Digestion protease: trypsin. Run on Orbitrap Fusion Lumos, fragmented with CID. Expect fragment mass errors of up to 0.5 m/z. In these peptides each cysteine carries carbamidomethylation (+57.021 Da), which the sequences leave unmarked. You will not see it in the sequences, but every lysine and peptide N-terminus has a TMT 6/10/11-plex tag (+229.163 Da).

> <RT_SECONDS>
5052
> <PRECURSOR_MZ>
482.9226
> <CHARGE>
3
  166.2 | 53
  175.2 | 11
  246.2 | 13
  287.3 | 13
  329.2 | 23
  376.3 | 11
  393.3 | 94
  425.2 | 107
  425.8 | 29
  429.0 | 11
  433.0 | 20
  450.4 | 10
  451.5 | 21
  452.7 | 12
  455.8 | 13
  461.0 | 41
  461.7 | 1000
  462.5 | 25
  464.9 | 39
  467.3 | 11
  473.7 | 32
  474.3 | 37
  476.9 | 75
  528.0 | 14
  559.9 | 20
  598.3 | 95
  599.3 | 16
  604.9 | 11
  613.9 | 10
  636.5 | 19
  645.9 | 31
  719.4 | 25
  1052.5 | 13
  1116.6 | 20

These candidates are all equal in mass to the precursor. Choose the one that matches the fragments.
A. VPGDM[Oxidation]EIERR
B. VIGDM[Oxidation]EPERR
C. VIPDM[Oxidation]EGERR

VPGDM[Oxidation]EIERR, labeled A. Matched b and y ions by option: 10 for A, 8 for B and 7 for C.

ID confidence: secure
What each peak is: y2^2 at 166.2, b1 at 329.2, y6^2 at 425.2, y7-H2O^2 at 473.7, precursor-H2O^3 at 476.9, y9^2 at 559.9, b4 at 598.3, b4 isotope at 599.3, b8 at 1116.6